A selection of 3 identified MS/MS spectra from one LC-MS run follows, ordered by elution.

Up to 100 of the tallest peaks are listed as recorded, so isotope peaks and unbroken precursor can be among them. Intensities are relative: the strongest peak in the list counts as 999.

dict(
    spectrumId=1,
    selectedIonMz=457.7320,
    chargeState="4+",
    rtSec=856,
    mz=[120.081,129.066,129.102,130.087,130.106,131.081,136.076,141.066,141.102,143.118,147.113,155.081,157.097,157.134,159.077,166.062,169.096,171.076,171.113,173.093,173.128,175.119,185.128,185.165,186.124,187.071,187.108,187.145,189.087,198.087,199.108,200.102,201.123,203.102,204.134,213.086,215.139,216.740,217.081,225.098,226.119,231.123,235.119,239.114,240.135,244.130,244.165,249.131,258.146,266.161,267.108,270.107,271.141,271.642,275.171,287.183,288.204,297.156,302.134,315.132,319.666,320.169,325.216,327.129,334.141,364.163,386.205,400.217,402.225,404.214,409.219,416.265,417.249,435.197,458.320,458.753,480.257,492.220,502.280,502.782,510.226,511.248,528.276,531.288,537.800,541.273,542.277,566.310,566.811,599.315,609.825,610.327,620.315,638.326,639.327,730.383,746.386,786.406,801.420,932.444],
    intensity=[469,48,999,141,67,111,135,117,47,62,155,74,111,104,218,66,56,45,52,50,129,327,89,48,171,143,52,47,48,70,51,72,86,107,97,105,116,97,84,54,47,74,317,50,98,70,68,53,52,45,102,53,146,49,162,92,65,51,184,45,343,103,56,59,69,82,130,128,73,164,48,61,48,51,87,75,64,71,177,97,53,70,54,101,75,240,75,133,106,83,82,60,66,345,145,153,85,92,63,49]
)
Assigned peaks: 120.081 -> imm F | 129.102 -> a2 | 130.087 -> y1-NH3 | 130.106 -> a2 isotope | 147.113 -> y1 | 157.097 -> b2 | 186.124 -> y2-H2O | 187.108 -> y2-NH3 | 204.134 -> y2 | 240.135 -> b3-H2O | 258.146 -> b3 | 271.141 -> y5 2+ | 271.642 -> y5 2+ isotope | 275.171 -> y3 | 297.156 -> b4-H2O | 319.666 -> y6 2+ | 320.169 -> y6 2+ isotope | 334.141 -> internal GEF | 364.163 -> internal PHE | 386.205 -> y4-H2O | 400.217 -> internal GKVD | 404.214 -> y4 | 435.197 -> internal PHEA | 492.220 -> internal PHEAG | 541.273 -> y5 | 542.277 -> y5 isotope | 620.315 -> y6-H2O | 638.326 -> y6 | 639.327 -> y6 isotope
Interpretation: VGTGEFAQGKVDPHEAGK selected as M+1 0.90

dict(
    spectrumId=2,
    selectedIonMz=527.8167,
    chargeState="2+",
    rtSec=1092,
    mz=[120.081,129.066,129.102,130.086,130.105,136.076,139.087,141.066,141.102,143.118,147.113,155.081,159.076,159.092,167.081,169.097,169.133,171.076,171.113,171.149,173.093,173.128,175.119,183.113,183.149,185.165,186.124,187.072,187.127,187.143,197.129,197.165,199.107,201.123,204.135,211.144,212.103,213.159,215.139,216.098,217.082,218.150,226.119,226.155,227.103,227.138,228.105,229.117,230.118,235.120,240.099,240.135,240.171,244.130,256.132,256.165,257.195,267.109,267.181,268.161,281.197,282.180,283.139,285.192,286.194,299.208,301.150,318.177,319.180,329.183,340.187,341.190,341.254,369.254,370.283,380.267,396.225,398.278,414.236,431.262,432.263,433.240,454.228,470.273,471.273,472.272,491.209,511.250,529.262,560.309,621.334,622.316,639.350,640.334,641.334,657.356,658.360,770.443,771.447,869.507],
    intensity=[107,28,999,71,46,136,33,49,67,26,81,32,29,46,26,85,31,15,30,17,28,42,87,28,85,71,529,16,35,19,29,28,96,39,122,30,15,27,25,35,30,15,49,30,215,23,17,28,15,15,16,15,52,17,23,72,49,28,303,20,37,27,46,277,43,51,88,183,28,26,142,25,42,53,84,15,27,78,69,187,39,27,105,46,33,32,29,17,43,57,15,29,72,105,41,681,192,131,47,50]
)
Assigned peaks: 129.102 -> y1-H2O | 130.086 -> y1-NH3 | 130.105 -> y1-H2O isotope | 147.113 -> y1 | 169.097 -> b2-NH3 | 183.149 -> internal IP-CO | 185.165 -> internal VI-CO | 186.124 -> b2 | 187.127 -> b2 isotope | 199.107 -> internal PE-CO | 204.135 -> y2 | 211.144 -> internal IP | 213.159 -> internal VI | 227.103 -> internal PE | 228.105 -> internal PE isotope | 257.195 -> a3 | 267.181 -> b3-H2O | 285.192 -> b3 | 286.194 -> b3 isotope | 301.150 -> y3-NH3 | 318.177 -> y3 | 319.180 -> y3 isotope | 329.183 -> y6 2+ | 340.187 -> internal IPE | 341.190 -> internal IPE isotope | 341.254 -> internal KVI | 370.283 -> a4 | 380.267 -> b4-H2O | 398.278 -> b4 | 414.236 -> y4-NH3 | 431.262 -> y4 | 432.263 -> y4 isotope | 454.228 -> internal PELN | 511.250 -> internal PELNG | 560.309 -> y5 | 639.350 -> y6-H2O | 640.334 -> y6-NH3 | 641.334 -> y6-NH3 isotope | 657.356 -> y6 | 658.360 -> y6 isotope | 770.443 -> y7 | 771.447 -> y7 isotope | 869.507 -> y8
Interpretation: GKVIPELNGK 0.99

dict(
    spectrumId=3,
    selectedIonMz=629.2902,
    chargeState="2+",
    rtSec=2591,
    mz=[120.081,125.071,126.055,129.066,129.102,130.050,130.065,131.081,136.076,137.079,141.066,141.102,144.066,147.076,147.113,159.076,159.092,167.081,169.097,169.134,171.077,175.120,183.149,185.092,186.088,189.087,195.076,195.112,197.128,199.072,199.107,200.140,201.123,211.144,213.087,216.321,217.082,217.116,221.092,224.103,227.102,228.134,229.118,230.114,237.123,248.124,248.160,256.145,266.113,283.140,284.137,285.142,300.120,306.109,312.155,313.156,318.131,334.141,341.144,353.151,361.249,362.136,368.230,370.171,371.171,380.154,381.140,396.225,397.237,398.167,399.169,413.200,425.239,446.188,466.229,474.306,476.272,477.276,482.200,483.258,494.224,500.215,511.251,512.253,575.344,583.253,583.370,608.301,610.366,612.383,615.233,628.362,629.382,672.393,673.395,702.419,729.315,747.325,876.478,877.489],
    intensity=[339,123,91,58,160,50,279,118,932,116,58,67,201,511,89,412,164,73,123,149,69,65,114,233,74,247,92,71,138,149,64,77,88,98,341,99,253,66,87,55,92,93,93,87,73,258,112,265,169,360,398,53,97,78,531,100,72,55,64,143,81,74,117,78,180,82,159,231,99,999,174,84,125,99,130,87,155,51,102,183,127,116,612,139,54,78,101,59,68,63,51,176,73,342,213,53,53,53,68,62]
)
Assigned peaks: 129.066 -> y2-H2O | 147.076 -> y2 | 159.092 -> imm W | 185.092 -> a2 | 195.076 -> b2-H2O | 213.087 -> b2 | 230.114 -> y3-H2O | 248.124 -> y3 | 266.113 -> b3-H2O | 283.140 -> internal PAN | 300.120 -> internal SET-H2O | 318.131 -> internal SET | 370.171 -> a4 | 371.171 -> internal PWS | 380.154 -> b4-H2O | 381.140 -> b4-NH3 | 396.225 -> internal PANI | 398.167 -> b4 | 399.169 -> b4 isotope | 446.188 -> y5-H2O | 483.258 -> a5 | 494.224 -> b5-NH3 | 500.215 -> internal PWSE | 511.251 -> b5 | 512.253 -> b5 isotope | 608.301 -> b6 | 729.315 -> y7-H2O | 747.325 -> y7
Interpretation: DPANIPWSETGA 0.99

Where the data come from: Sample details: organism: Alternaria alternata; material: resting conidia. The digesting enzyme was trypsin. Acquired on Q Exactive.